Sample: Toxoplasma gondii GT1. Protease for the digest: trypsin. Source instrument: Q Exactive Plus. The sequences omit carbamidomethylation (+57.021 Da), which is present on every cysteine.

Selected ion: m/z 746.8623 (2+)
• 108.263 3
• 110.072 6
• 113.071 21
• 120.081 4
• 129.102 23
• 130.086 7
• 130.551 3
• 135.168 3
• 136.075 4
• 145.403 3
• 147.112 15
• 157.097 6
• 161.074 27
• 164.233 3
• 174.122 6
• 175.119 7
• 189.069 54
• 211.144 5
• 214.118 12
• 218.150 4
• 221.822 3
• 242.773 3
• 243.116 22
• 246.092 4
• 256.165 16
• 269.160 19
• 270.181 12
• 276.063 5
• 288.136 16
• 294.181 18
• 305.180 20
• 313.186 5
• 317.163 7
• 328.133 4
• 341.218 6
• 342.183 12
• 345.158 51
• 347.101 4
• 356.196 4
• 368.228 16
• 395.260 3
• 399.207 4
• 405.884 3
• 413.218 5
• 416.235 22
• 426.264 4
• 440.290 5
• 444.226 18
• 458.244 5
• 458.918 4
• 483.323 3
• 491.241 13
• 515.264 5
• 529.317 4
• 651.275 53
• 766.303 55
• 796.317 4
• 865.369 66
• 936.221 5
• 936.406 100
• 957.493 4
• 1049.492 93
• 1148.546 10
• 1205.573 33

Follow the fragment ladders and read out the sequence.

Converting the precursor at m/z 746.8623 (2+) to neutral mass gives 1491.710 Da.

We read the y series from the C-terminus, starting from water plus a proton (19.018):
y1 147.112: +128.094 = K
y2 218.150: +71.038 = A
y3 305.180: +87.030 = S
y ion 491.241: +186.061 = possibly W, or A + D, or E + G (order not shown)
y ion 651.275: +160.034 = C(+57.02)
y ion 766.303: +115.028 = D
y ion 865.369: +99.066 = V
y ion 936.406: +71.037 = A
y ion 1049.492: +113.086 = L/I
y ion 1205.573: +156.081 = possibly G + V (order not shown)
MH+ minus the last y ion: 287.14 = possibly M + R, or T + W (order not shown)

b series, read from the N-terminus, starting from a proton (1.007):
b2 189.069: +188.062 = possibly G + M, or S + T (order not shown)
b3 288.136: +99.067 = V
b4 345.158: +57.022 = G
b5 444.226: +99.068 = V

Together the steps give (188.062 Da)VGVLAVDC(186.061 Da)SAK, with each open stretch written as its mass. L stands for leucine or isoleucine, which have the same mass.

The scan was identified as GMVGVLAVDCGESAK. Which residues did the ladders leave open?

Gap 188.062 -> GM (188.062)
Gap 186.061 -> GE (186.064)
Peptide mass: 1491.706 Da (calculated).

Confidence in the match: 99%
Peak annotations: y1-H2O (129.10), y1-NH3 (130.09), y1 (147.11), internal VG (157.10), a2 (161.07), b2 (189.07), y2 (218.15), internal VGV (256.17), internal GVL (270.18), internal DC (276.06), b3 (288.14), y3 (305.18), a4 (317.16), internal GVLA (341.22), b4 (345.16), internal CGE (347.10), a5 (416.24), b5 (444.23), y5 (491.24), y6 (651.28), y7 (766.30), y8 (865.37), y9 (936.41), y10 (1049.49), y12 (1205.57)